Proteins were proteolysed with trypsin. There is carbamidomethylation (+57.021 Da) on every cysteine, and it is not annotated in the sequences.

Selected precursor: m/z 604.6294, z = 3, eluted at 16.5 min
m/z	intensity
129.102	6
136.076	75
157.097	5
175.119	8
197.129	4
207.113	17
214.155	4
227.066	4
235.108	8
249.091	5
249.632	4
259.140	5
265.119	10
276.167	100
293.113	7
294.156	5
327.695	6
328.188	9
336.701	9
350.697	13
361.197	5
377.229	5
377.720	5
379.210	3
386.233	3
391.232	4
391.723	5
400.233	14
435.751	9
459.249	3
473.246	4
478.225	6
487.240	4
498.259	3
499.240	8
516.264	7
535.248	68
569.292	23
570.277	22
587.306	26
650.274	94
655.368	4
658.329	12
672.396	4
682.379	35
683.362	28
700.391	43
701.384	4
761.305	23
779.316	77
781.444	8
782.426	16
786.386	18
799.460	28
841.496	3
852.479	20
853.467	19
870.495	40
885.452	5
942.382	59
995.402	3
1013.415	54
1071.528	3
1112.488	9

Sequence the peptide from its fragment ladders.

Precursor at m/z 604.6294 and 3+, hence neutral mass 1810.866 Da.

y ladder, starting at 19.018 for water plus a proton, read from the C-terminus:
y1 175.119: +156.101 = R
y2 276.167: +101.048 = T
y4 478.225: +202.058 = possibly A + M, or D + S
y5 535.248: +57.023 = G
y6 650.274: +115.026 = D
y7 779.316: +129.042 = E
y8 942.382: +163.066 = Y
y9 1013.415: +71.033 = A
y10 1112.488: +99.073 = V
How far from the last y ion to MH+? 699.39 = an unresolved gap

b ions in order from the N-terminus, measured from a proton (1.007):
b? 379.210: +378.203 = an unresolved gap
b? 516.264: +137.054 = H
b? 587.306: +71.042 = A
b? 700.391: +113.085 = L/I
b? 799.460: +99.069 = V
b? 870.495: +71.035 = A

Together the steps give {378.203}HALVAYEDG{202.058}TR, with each open stretch written as its mass. Each L may be isoleucine.

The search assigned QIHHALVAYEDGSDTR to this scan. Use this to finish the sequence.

QIH weighs 378.202, for the gap of 378.203.
SD weighs 202.059, for the gap of 202.058.
Total: 1810.860 Da calculated, 1810.866 Da from the precursor.

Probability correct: 0.99
What each peak is:
mz,ion
136.076,imm. Y
175.119,y_1
207.113,int. AY-CO
214.155,a_2
235.108,int. AY
249.632,b_4-H2O²⁺
259.140,y_2-NH3
265.119,int. YE-CO
276.167,y_2
293.113,int. YE
294.156,b_5²⁺
350.697,b_6²⁺
361.197,b_3-H2O
379.210,b_3
391.232,b_7-H2O²⁺
391.723,b_7-NH3²⁺
400.233,b_7²⁺
435.751,b_8²⁺
459.249,int. IHHA
478.225,y_4
498.259,b_4-H2O
499.240,b_4-NH3
516.264,b_4
535.248,y_5
569.292,b_5-H2O
570.277,b_5-NH3
587.306,b_5
650.274,y_6
672.396,a_6
682.379,b_6-H2O
683.362,b_6-NH3
700.391,b_6
761.305,y_7-H2O
779.316,y_7
781.444,b_7-H2O
782.426,b_7-NH3
799.460,b_7
852.479,b_8-H2O
853.467,b_8-NH3
870.495,b_8
942.382,y_8
995.402,y_9-H2O
1013.415,y_9
1112.488,y_10
Probably mixed in: M(+15.99)TPSGHNWVQGQGSGPR, charge 3, m/z 604.61; its peaks: b_2 249.091, y_5 473.246, y_7 658.329, y_8 786.386, y_9 885.452, y_10 1071.528